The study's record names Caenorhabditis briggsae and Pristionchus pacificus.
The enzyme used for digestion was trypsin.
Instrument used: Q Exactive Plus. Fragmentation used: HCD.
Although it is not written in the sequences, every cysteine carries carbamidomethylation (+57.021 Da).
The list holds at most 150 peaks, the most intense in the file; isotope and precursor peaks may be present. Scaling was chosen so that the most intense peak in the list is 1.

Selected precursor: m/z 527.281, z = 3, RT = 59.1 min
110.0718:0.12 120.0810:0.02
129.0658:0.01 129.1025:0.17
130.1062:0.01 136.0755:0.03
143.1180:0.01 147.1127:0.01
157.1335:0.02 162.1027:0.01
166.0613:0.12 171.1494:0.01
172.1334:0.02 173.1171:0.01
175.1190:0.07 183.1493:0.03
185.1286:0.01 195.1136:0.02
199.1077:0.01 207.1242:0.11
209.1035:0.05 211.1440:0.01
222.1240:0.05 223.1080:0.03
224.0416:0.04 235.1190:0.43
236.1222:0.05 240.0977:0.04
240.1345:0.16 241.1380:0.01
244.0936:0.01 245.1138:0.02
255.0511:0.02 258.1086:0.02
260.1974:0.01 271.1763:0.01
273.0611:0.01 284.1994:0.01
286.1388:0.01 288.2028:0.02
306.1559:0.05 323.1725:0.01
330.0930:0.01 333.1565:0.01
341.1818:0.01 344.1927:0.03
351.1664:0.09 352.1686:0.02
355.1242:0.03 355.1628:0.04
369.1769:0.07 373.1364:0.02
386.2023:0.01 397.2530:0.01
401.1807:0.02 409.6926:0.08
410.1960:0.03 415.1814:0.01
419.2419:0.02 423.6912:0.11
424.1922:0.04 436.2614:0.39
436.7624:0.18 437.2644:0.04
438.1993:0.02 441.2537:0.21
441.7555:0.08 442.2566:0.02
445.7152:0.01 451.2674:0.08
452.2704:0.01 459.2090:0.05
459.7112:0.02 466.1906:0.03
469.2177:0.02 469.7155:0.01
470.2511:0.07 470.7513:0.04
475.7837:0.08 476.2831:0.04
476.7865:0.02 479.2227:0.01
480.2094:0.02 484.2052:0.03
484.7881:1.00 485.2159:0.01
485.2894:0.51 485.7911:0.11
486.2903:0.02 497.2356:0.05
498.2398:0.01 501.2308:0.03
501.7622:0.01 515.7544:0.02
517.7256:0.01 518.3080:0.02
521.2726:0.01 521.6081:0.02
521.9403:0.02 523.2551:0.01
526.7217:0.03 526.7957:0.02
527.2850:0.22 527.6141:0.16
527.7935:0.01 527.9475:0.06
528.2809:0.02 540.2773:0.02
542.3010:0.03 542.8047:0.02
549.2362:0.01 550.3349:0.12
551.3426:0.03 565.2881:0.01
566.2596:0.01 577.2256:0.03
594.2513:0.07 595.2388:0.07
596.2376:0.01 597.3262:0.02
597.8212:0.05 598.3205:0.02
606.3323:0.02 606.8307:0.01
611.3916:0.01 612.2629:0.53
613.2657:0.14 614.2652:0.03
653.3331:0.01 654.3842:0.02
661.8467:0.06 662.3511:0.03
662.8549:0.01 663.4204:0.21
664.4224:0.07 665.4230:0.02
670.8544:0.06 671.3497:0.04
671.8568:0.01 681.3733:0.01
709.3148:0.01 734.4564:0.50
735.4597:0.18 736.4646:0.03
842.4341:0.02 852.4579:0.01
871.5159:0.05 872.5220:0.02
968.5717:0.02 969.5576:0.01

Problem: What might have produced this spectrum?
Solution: [-17.0265]-QKEQDPHALVYIR
Estimated probability: 0.99

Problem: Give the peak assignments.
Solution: 110.07 -> imm(H), 136.08 -> imm(Y), 157.13 -> AL-CO internal, 175.12 -> y1, 185.13 -> AL internal, 207.12 -> PH-CO internal, 209.10 -> HA internal, 222.12 -> b2-H2O, 223.11 -> b2-NH3, 235.12 -> PH internal, 236.12 -> PH internal M+1, 240.10 -> EQ-H2O internal, 240.13 -> b2, 241.14 -> b2 M+1, 244.09 -> QD internal, 258.11 -> EQ internal, 271.18 -> y2-NH3, 284.20 -> ALV internal, 288.20 -> y2, 306.16 -> PHA internal, 341.18 -> a3, 351.17 -> b3-H2O, 352.17 -> b3-H2O M+1, 355.12 -> EQD-H2O internal, 355.16 -> b6²⁺, 369.18 -> b3, 373.14 -> EQD internal, 386.20 -> KEQ internal, 415.18 -> b7-NH3²⁺, 419.24 -> PHAL internal, 423.69 -> b7²⁺, 424.19 -> b7²⁺ M+1, 436.26 -> y7²⁺, 436.76 -> y7²⁺ M+1, 437.26 -> y7²⁺ M+2, 451.27 -> y3, 452.27 -> y3 M+1, 459.21 -> b8²⁺, 459.71 -> b8²⁺ M+1, 479.22 -> b4-H2O, 480.21 -> b4-NH3, 484.79 -> y8²⁺, 485.29 -> y8²⁺ M+1, 485.79 -> y8²⁺ M+2, 486.29 -> y8²⁺ M+3, 497.24 -> b4, 498.24 -> b4 M+1, 501.23 -> KEQD internal, 515.75 -> b9²⁺, 518.31 -> PHALV internal, 521.27 -> p-H2O³⁺, 521.61 -> p-NH3³⁺, 521.94 -> p-NH3³⁺ M+1, 542.30 -> y9²⁺, 542.80 -> y9²⁺ M+1, 550.33 -> y4, 551.34 -> y4 M+1, 565.29 -> b10²⁺, 594.25 -> b5-H2O, 595.24 -> b5-NH3, 596.24 -> b5-NH3 M+1, 597.33 -> y10-H2O²⁺, 597.82 -> y10-NH3²⁺, 598.32 -> y10-NH3²⁺ M+1, 606.33 -> y10²⁺, 606.83 -> y10²⁺ M+1, 612.26 -> b5, 613.27 -> b5 M+1, 614.27 -> b5 M+2, 661.85 -> y11-H2O²⁺, 662.35 -> y11-H2O²⁺ M+1, 662.85 -> y11-H2O²⁺ M+2, 663.42 -> y5, 664.42 -> y5 M+1, 665.42 -> y5 M+2, 670.85 -> y11²⁺, 681.37 -> PHALVY internal, 709.31 -> b6, 734.46 -> y6, 735.46 -> y6 M+1, 736.46 -> y6 M+2, 871.52 -> y7, 872.52 -> y7 M+1, 968.57 -> y8

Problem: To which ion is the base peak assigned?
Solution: m/z 484.7881 is y8²⁺: the last 8 residues (PHALVYIR), charge 2+.

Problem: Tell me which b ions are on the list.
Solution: b2, b3, b4, b5, b6, b7, b8, b9 and b10.

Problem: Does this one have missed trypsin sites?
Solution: 1 missed, following K2.